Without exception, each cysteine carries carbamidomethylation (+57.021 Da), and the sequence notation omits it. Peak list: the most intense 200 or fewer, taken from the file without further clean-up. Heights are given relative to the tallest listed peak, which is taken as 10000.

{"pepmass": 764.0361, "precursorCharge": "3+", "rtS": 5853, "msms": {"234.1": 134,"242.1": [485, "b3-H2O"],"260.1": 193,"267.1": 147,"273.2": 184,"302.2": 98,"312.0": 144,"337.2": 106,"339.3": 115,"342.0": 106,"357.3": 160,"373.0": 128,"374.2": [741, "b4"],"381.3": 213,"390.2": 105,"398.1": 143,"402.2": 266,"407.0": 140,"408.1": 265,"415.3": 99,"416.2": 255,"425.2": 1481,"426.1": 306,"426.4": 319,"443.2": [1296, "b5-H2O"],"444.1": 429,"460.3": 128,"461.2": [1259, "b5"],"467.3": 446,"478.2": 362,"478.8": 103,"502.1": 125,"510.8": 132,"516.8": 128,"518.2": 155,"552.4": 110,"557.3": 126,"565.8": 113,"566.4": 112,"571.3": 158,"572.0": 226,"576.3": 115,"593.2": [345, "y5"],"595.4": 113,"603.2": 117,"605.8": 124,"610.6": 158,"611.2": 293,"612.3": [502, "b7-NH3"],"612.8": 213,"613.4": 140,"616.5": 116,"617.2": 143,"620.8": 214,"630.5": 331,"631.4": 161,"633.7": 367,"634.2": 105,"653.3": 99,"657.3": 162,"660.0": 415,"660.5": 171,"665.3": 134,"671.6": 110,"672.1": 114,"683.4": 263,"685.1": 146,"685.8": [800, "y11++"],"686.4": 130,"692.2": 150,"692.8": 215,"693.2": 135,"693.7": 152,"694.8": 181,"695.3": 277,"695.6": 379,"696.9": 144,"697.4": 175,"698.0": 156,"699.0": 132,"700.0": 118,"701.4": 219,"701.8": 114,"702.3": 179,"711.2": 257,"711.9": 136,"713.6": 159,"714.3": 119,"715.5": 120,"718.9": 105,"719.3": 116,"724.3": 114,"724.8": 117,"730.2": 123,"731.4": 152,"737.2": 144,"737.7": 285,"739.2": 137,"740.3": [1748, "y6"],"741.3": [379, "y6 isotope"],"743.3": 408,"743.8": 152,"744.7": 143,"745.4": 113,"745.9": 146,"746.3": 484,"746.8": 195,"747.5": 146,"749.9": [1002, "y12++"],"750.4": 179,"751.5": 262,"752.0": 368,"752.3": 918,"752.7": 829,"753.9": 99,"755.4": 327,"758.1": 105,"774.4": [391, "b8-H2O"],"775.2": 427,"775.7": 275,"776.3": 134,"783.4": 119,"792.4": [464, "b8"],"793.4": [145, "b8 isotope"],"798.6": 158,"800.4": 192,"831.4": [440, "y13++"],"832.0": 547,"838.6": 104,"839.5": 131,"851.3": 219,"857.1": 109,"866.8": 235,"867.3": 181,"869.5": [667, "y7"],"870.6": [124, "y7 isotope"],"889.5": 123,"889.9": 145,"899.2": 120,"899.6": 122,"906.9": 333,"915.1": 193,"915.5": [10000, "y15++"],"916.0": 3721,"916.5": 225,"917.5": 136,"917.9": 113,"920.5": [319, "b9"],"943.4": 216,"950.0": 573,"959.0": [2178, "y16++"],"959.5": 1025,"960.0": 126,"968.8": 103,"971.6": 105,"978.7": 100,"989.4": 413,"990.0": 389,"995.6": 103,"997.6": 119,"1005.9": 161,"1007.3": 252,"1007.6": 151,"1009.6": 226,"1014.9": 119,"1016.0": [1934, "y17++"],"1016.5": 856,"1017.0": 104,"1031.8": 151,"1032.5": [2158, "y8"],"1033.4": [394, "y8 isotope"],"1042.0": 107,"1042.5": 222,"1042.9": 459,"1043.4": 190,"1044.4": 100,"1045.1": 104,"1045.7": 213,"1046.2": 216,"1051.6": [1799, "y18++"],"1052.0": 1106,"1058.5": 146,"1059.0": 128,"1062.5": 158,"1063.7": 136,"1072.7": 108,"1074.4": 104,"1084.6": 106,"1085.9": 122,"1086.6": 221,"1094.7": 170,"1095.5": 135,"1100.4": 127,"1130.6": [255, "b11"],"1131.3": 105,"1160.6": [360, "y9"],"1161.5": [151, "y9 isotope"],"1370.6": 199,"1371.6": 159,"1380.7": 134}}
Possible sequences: {"TSANSPAYKPLQYEFDMLSK": "99%"}
Theoretical neutral mass: 2289.0987 Da
Error: -5.4 ppm
Explained intensity: 43%
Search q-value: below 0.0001
Protein: CSC1/OSCA1-like cytosolic domain-containing protein (AB1Y20_010460, A0AB34IPL9)
Protein's organism: Prymnesium parvum
Observed mass: 2289.086 Da
Residues the ladder does not order: T1-S2, P6-A7, P10-L11, D16-K20

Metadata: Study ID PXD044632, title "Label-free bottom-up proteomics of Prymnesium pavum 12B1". The material is from Prymnesium parvum. Conditions of this sample: strain: 12B1; material: lyophilized cell pellet; extract: tryptic peptides (urea/SDS lysate). The sample was digested using trypsin. Acquisition: CID on Orbitrap Fusion. Fragments were measured at unit resolution, so match them within 0.5 m/z.